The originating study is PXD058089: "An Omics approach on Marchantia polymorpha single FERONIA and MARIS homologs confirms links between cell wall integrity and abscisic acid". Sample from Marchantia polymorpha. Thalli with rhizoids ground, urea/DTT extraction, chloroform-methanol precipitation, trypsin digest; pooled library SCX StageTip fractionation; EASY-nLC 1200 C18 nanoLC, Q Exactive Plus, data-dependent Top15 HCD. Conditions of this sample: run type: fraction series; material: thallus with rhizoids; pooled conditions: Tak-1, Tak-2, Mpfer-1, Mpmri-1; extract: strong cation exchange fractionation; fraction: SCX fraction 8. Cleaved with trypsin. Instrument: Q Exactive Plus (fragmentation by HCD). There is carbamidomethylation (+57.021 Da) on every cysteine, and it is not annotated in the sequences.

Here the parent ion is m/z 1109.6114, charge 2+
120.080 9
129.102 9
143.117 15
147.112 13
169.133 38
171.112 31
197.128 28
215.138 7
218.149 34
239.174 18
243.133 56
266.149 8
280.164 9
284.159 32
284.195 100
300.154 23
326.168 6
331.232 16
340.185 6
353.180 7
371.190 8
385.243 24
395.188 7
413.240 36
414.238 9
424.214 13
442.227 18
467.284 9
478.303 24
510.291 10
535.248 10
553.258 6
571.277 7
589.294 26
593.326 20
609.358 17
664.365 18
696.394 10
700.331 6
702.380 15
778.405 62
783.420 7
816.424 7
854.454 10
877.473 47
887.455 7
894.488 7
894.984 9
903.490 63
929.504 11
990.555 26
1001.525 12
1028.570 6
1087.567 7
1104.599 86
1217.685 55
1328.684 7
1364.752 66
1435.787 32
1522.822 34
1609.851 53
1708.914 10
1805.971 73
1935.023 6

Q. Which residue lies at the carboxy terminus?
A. The residue is lysine (K).

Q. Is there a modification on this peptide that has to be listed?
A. None.

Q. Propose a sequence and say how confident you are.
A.
1. GLIEPVSSAFINLVNADFIAK | 0.99

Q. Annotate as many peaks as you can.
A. 147.112 (y1); 218.149 (y2); 331.232 (y3); 478.303 (y4); 593.326 (y5); 664.365 (y6); 778.405 (y7); 877.473 (y8); 990.555 (y9); 1104.599 (y10); 1217.685 (y11); 1364.752 (y12); 1435.787 (y13); 1522.822 (y14); 1609.851 (y15); 1708.914 (y16); 1805.971 (y17); 903.490 (y17^2+); 1935.023 (y18); 171.112 (b2); 284.195 (b3); 413.240 (b4); 510.291 (b5); 609.358 (b6); 696.394 (b7); 783.420 (b8); 854.454 (b9); 1001.525 (b10); 129.102 (y1-H2O); 1087.567 (y10-NH3); 894.488 (y17-H2O^2+); 894.984 (y17-NH3^2+); 143.117 (a2); 385.243 (a4); 169.133 (int PV-CO); 197.128 (int PV); 215.138 (int IE-CO); 243.133 (int IE); 266.149 (int PVS-H2O); 284.159 (int PVS); 326.168 (int EPV); 340.185 (int IEP); 371.190 (int PVSS); 442.227 (int PVSSA); 589.294 (int PVSSAF); 120.080 (imm. F)

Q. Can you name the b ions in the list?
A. b2, b3, b4, b5, b6, b7, b8, b9 and b10.

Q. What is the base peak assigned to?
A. Ion b3 is the peak at m/z 284.195: the first 3 residues (GLI), charge 1+.

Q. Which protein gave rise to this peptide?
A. D-3-phosphoglycerate dehydrogenase (AXG93_1333s1150, A0A176WQX5), residues 465 to 485.

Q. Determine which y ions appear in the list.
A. y1, y2, y3, y4, y5, y6, y7, y8, y9, y10, y11, y12, y13, y14, y15, y16, y17 and y18.